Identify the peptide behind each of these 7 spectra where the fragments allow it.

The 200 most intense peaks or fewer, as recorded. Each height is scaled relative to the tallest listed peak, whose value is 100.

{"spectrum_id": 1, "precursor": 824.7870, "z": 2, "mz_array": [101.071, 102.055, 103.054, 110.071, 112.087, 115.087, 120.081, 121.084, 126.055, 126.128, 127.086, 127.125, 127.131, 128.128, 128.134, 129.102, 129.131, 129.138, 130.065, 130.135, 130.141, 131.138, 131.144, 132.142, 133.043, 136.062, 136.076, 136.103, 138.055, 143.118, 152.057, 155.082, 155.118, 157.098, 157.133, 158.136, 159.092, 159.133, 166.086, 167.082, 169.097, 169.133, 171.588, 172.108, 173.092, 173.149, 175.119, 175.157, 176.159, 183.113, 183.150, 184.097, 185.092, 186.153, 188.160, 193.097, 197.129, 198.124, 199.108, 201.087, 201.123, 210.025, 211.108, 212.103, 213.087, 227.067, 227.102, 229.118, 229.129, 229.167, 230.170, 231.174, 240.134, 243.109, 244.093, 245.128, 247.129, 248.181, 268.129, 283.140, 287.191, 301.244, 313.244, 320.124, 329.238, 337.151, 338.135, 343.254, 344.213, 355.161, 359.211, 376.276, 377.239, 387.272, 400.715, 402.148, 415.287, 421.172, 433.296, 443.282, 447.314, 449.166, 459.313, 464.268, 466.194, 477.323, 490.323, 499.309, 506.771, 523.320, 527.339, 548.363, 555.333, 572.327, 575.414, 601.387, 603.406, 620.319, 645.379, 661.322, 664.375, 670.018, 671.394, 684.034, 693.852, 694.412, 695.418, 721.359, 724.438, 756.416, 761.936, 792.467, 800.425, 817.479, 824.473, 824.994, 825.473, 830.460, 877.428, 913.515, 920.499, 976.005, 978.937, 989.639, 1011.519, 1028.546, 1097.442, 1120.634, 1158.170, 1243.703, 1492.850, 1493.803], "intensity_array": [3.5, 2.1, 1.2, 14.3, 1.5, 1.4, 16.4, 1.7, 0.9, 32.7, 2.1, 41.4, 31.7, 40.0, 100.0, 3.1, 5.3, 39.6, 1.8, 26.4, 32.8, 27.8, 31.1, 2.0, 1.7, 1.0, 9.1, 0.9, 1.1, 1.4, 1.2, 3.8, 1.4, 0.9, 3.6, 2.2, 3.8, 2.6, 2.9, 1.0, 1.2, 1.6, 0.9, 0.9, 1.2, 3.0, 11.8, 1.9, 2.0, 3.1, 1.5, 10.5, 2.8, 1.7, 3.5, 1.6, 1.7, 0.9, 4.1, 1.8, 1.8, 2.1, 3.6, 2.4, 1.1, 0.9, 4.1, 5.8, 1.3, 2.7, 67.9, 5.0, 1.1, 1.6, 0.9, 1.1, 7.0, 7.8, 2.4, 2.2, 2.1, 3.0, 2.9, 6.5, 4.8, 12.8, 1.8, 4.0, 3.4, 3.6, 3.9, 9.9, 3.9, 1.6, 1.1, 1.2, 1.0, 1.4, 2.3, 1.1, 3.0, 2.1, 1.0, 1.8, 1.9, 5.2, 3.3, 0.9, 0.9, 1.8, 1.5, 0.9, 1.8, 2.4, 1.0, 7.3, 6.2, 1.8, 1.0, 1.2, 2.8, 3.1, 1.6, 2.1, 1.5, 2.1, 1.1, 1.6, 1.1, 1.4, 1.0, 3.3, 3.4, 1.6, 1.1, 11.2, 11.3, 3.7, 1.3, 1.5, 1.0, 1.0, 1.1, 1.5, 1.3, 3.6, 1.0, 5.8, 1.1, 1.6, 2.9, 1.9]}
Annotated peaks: no ion series assigned
Suggested sequence: none found
Precursor neutral mass: 1647.559 Da

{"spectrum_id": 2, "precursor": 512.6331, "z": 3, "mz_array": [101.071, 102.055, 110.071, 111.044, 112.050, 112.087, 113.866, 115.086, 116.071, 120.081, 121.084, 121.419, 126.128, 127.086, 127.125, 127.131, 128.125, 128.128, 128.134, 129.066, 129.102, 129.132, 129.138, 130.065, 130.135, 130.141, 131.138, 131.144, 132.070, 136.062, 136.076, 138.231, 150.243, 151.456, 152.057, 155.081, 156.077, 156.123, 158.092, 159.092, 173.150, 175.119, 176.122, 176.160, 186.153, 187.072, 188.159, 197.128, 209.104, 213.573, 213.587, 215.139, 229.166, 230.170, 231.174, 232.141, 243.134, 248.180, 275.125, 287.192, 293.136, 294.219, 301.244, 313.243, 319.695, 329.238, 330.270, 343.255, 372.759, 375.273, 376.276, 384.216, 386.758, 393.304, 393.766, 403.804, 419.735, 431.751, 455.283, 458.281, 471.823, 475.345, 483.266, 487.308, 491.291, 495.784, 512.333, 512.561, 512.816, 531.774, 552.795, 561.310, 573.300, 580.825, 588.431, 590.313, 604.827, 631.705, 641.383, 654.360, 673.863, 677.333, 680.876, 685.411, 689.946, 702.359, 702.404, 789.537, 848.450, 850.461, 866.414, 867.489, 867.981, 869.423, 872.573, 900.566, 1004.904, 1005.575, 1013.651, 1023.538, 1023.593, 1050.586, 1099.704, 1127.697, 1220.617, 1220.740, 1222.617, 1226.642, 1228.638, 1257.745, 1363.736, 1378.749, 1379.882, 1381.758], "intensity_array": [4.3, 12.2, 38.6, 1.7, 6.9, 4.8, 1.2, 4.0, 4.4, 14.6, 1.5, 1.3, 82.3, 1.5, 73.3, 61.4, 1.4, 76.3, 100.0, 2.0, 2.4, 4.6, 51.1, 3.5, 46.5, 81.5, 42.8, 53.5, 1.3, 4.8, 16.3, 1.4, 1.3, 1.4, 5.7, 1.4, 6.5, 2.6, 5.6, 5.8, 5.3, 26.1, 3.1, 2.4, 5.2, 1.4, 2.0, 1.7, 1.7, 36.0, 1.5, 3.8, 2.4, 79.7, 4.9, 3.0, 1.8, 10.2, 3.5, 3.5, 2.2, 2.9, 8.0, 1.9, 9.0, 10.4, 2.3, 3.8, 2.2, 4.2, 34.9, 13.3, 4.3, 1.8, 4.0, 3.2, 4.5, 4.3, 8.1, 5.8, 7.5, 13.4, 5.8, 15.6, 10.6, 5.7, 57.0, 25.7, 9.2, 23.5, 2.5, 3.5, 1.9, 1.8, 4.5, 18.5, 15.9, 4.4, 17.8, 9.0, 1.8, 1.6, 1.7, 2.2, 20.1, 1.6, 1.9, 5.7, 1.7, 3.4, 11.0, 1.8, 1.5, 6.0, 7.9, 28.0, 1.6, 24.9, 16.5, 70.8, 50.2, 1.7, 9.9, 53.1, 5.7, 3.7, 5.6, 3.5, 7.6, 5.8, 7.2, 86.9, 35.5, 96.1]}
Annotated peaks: no ion series assigned
Suggested sequence: unknown
Precursor neutral mass: 1534.877 Da

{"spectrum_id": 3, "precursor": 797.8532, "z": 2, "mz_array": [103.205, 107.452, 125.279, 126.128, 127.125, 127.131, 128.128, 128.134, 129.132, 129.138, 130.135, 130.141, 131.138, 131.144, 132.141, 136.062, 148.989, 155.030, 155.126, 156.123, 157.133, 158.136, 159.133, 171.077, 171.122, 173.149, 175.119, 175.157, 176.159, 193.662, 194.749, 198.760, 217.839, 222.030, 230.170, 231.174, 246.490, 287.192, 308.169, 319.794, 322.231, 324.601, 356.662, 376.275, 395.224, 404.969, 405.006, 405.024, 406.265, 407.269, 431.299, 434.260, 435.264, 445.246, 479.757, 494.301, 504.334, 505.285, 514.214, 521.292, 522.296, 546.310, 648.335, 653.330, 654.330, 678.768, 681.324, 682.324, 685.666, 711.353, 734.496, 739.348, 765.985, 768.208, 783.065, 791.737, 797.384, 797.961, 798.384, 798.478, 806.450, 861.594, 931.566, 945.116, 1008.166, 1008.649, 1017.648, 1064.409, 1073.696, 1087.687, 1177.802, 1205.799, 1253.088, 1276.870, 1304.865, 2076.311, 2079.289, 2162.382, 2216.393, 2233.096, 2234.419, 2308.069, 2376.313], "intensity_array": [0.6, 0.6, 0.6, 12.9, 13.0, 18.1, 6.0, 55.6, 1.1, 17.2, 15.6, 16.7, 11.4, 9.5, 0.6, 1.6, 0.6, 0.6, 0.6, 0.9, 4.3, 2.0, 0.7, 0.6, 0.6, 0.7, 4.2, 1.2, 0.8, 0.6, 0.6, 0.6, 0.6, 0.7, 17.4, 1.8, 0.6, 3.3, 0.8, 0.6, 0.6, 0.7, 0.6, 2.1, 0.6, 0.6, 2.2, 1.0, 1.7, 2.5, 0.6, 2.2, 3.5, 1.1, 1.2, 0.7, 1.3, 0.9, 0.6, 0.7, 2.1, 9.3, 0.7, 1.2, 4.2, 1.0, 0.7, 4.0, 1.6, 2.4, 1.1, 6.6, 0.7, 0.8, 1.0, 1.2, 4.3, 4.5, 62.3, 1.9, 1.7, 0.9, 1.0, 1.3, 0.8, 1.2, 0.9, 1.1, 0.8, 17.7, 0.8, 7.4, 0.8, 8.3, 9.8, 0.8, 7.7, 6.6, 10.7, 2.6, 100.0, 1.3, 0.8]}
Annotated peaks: no ion series assigned
Suggested sequence: unidentified
Precursor neutral mass: 1593.692 Da

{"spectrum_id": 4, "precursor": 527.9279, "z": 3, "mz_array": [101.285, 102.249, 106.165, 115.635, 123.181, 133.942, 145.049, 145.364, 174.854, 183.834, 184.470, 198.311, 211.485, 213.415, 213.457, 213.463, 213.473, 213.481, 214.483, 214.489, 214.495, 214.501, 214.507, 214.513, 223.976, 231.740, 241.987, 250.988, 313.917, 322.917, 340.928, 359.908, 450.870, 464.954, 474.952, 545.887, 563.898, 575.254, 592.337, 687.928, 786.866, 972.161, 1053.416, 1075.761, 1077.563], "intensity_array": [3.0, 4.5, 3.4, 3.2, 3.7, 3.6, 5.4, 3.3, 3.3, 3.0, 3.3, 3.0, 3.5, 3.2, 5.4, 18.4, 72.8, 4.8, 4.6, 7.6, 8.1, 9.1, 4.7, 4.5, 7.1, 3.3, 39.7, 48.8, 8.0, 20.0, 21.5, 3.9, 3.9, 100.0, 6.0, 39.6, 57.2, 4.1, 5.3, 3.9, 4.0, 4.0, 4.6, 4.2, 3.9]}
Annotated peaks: no ion series assigned
Suggested sequence: none found
Precursor neutral mass: 1580.762 Da

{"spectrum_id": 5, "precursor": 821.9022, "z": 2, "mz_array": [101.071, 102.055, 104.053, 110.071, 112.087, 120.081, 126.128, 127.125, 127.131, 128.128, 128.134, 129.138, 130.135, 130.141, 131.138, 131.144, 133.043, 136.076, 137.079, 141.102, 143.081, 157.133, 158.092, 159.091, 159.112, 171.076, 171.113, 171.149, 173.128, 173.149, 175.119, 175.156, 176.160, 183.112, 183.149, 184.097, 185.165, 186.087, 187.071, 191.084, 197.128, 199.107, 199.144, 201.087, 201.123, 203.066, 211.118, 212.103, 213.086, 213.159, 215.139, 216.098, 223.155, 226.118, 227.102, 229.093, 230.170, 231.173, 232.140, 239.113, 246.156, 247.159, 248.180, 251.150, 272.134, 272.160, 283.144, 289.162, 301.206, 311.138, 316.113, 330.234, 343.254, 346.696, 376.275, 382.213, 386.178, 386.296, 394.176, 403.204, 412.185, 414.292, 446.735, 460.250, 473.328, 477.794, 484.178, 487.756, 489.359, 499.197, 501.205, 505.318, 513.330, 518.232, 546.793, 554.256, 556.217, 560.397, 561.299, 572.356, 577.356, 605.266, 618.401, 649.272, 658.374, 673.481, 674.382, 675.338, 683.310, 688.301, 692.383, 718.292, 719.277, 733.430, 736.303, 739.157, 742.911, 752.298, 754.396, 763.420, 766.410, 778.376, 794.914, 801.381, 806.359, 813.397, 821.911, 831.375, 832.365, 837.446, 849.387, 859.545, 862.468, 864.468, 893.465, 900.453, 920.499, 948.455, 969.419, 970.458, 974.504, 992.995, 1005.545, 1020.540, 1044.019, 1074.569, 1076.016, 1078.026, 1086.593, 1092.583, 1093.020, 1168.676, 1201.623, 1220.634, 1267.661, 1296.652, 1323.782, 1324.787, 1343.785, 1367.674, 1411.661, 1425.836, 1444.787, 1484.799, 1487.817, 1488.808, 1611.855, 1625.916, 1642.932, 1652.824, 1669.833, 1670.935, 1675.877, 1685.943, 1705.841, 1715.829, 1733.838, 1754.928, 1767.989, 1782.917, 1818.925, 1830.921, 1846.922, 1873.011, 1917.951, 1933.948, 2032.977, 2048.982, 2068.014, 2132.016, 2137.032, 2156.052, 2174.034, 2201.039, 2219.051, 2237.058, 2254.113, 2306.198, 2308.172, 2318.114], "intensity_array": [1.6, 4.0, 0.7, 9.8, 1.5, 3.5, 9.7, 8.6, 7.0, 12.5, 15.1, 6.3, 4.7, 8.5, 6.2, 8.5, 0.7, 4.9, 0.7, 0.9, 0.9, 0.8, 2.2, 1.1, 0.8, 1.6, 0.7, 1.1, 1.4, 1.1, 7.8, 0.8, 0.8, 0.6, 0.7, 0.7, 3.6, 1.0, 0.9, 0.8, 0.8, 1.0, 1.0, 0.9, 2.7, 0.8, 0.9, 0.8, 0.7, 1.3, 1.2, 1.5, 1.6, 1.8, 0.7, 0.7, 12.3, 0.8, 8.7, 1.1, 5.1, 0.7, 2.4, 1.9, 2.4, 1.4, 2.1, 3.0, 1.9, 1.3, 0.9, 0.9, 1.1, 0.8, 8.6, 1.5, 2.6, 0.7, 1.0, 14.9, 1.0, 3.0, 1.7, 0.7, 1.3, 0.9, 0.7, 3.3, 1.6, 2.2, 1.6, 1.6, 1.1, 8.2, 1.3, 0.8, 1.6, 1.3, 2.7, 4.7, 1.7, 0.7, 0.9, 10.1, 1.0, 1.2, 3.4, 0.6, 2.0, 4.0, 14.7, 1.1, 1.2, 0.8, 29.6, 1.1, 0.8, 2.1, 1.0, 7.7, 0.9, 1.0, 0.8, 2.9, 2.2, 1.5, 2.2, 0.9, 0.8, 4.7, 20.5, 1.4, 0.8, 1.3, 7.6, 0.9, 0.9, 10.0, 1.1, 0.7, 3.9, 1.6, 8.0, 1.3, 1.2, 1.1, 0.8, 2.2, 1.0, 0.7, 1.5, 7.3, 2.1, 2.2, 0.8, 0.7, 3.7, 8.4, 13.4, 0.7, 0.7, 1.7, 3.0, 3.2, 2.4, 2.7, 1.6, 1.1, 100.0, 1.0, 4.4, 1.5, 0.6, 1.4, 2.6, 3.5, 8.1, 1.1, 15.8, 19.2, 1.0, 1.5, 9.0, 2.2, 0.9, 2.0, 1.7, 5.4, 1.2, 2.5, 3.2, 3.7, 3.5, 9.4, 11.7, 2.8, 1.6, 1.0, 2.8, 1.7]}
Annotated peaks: no ion series assigned
Suggested sequence: none found
Precursor neutral mass: 1641.790 Da

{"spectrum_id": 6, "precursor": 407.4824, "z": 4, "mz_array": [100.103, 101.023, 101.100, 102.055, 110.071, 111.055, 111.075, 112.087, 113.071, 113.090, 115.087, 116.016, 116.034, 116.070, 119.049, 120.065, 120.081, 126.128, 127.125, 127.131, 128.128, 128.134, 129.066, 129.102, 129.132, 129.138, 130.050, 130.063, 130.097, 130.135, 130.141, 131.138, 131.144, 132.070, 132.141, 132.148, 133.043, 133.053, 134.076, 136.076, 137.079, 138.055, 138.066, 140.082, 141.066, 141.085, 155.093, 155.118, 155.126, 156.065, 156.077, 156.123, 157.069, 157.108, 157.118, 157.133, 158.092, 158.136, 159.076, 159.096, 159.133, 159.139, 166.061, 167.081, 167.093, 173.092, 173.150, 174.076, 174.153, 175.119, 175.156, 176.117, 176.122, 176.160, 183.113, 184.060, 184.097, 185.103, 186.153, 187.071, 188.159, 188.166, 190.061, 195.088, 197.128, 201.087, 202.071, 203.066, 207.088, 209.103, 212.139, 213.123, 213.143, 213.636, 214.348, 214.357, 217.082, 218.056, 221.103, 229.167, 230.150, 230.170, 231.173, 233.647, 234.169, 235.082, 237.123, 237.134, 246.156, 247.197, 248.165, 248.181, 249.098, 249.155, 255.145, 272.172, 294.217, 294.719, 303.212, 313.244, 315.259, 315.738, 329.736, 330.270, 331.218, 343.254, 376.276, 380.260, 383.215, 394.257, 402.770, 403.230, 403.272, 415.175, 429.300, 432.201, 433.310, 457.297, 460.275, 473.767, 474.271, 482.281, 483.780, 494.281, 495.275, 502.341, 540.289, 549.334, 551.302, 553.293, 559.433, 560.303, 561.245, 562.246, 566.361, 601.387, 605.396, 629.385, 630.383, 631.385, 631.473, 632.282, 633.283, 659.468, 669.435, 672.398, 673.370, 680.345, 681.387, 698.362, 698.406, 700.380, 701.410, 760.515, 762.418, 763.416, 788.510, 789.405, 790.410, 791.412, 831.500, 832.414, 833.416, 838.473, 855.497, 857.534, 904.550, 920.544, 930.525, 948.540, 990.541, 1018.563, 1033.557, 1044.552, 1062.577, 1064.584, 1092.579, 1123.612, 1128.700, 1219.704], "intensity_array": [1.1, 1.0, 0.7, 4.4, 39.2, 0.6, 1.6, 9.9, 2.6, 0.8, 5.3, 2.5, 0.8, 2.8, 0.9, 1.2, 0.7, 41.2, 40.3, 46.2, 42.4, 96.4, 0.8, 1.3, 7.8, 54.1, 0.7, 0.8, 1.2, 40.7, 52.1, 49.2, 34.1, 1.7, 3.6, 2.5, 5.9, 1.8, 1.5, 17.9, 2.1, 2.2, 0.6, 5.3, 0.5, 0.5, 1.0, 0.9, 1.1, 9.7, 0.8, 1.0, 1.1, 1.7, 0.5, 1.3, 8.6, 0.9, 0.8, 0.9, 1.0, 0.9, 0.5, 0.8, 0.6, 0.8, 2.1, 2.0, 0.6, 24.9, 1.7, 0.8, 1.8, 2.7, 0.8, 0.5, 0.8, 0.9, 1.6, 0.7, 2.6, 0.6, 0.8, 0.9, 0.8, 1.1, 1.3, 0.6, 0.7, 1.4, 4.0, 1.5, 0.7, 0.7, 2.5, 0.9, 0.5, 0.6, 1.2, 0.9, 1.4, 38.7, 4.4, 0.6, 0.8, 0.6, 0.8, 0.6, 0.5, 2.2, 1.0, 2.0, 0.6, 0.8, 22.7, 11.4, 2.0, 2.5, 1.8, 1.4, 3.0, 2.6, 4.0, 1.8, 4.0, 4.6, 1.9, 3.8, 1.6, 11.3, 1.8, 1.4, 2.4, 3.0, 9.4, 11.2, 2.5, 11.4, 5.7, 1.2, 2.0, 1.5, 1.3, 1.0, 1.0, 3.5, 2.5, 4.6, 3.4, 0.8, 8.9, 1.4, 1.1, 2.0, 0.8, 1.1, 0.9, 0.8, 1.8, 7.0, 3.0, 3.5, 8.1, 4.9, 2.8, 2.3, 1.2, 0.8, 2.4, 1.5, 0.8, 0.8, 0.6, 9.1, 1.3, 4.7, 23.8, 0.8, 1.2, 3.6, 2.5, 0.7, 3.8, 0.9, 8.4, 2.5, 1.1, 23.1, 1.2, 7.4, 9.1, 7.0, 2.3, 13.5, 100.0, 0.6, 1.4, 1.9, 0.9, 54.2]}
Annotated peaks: y1 +R = 175.119, y5 = 831.500, y6^2 +D = 473.767, y7 +S = 1033.557, b1 +[TMT6plex]-I = 343.254, b2 +N = 457.297, b4 +HS = 681.387, y1-H2O = 157.108, y1-NH3 = 158.092, a1 = 315.259, a2 = 429.300, a3 = 566.361, precursor-NH3^4 = 403.230, H immonium = 110.071, R-NH3 immonium = 112.087, intact tag = 230.170, reporter = 126.128, reporter = 127.125, reporter = 127.131, reporter = 128.128, reporter = 128.134, reporter = 129.132, reporter = 129.138, reporter = 130.135, reporter = 130.141, reporter = 131.138, reporter = 131.144, H immonium+i = 111.075, R-NH3 immonium+i = 113.090, reporter+i = 132.141, reporter+i = 132.148, y1-NH3+i = 159.096, y1+i = 176.122, intact tag+i = 231.173
Suggested sequence: [TMT6plex]-INHSDAK[TMT6plex]NNR (leaning)
Precursor neutral mass: 1625.900 Da

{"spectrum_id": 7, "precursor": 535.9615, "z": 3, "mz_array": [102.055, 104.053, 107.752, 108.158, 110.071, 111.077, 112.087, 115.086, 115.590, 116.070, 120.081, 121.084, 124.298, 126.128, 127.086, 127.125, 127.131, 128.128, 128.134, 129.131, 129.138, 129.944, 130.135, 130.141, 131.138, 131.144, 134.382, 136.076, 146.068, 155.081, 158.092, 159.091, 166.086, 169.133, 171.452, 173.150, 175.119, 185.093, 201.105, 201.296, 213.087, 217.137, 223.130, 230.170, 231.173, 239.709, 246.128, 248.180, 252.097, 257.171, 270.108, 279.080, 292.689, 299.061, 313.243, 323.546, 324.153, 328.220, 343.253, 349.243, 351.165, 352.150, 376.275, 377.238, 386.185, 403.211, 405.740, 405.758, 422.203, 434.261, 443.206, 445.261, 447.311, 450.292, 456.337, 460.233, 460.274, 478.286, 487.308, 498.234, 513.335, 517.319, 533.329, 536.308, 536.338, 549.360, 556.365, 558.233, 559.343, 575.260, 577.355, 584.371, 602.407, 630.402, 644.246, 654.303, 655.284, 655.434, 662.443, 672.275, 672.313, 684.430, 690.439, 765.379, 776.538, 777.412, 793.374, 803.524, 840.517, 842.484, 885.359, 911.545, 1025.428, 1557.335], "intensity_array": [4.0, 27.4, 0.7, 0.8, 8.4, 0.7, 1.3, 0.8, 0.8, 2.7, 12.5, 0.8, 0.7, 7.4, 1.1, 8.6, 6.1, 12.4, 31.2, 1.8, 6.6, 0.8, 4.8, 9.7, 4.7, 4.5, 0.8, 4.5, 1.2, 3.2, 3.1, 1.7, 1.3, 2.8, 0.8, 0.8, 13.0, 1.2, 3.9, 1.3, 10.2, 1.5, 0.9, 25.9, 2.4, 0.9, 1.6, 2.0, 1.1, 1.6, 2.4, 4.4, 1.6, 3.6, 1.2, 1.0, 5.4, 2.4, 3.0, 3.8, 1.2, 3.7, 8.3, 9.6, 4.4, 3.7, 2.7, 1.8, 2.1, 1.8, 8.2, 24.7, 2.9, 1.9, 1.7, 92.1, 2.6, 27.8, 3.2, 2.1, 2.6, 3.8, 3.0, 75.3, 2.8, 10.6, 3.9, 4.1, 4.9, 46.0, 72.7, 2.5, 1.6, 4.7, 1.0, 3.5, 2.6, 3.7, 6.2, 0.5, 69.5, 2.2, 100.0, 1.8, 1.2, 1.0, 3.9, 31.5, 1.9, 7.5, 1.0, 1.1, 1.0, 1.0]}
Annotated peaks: no ion series assigned
Suggested sequence: no reliable match
Precursor neutral mass: 1604.863 Da

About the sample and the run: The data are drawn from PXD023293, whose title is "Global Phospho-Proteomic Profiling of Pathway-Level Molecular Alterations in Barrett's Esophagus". Derived from Homo sapiens. Proteins were digested with trypsin. Mass spectrometer used: Q Exactive HF-X. Where isotope peaks gave a fragment's charge, it was converted to its singly charged m/z.